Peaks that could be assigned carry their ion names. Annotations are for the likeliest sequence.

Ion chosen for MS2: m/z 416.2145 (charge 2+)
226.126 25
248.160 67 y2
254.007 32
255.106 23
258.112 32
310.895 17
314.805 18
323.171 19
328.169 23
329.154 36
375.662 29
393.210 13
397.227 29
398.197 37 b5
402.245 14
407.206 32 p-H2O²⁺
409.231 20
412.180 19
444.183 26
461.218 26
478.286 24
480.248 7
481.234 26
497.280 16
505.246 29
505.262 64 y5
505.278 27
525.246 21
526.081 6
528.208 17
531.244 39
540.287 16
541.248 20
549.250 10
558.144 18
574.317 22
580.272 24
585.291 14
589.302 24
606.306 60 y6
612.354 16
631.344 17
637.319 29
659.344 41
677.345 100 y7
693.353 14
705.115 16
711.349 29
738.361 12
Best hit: GPATAGETK, confident, 99%
Mods: none
Calculated monoisotopic mass: 830.4134 Da
Explained intensity: 28%
Cleavages seen: 5 of 8
From protein: M28-family zinc peptidase (CCNA_03205, A0A0H3CE84)
Position in protein: 46-54
Neutral mass: 830.414 Da

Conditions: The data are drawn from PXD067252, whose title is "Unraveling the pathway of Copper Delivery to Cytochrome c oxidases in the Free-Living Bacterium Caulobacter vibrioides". The specimen is from Caulobacter vibrioides NA1000. Experimental condition: strain: NA1000; material: whole cells. Protein cleavage by trypsin. The peptides were measured on timsTOF Pro.